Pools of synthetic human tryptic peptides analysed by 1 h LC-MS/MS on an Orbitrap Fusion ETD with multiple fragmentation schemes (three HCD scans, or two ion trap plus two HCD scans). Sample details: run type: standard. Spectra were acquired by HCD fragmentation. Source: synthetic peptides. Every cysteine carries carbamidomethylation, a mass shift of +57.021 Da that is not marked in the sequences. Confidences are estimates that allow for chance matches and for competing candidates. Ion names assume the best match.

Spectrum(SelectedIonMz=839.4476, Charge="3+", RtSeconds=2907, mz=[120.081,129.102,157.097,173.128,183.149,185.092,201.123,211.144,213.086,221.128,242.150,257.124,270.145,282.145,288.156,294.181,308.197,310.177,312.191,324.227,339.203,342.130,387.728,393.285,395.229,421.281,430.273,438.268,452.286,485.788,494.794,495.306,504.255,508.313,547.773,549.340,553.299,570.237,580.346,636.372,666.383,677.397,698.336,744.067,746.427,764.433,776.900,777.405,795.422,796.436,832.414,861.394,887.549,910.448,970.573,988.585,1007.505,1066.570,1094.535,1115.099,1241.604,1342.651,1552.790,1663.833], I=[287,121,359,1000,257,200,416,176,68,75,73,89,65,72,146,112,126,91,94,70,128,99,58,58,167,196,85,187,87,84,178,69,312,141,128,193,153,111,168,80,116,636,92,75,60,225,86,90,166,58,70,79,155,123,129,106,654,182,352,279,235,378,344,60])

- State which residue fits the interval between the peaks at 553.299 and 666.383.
  The match is leucine or isoleucine (L/I): gap 113.084, residue mass 113.084.

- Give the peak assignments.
  173.128 (a2); 1007.505 (y8); 677.397 (int. PPLIQQ); 201.123 (b2); 1342.651 (y11); 157.097 (int. SP-CO); 1094.535 (y9); 1552.790 (y13); 504.255 (y8++); 120.081 (immonium F); 1115.099 (y19++); 183.149 (int. PL-CO); 1241.604 (y10); 185.092 (int. SP); 421.281 (int. PPLI); 549.340 (int. PPLIQ); 438.268 (y3); 1066.570 (y18++); 211.144 (int. PL); 580.346 (int. PLIQQ); 395.229 (int. ISPP); 795.422 (y6); 553.299 (y4); 288.156 (b3); 547.773 (y9++); 339.203 (int. QPI); 308.197 (int. PPL); 910.448 (y7); 129.102 (y1-H2O); 666.383 (y5); 294.181 (int. PIT-H2O); 570.237 (int. PDEID); 342.130 (int. PDE); 312.191 (int. PIT); 698.336 (int. PDEIDK); 310.177 (y2); 777.405 (y13++ isotope); 257.124 (int. QQ); 452.286 (int. PLIQ); 776.900 (y13++); 242.150 (int. IQ); 282.145 (int. SPP); 324.227 (int. PLI); 832.414 (y14-NH3++); 213.086 (int. PD); 270.145 (b3-H2O); 1663.833 (y14-NH3)

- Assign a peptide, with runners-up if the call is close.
  1. SISPPLIQQPITFSPDEIDKYK (99%)

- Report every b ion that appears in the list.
  b2 and b3.

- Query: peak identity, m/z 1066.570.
  m/z: 1066.570 | Ion: y18++ | Description: the last 18 residues (PLIQQPITFSPDEIDKYK), charge 2+

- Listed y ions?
  y2, y3, y4, y5, y6, y7, y8, y9, y10, y11, y13, y18 and y19.

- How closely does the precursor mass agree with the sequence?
  The theoretical m/z is 839.4476, which gives an error of 0.0 ppm.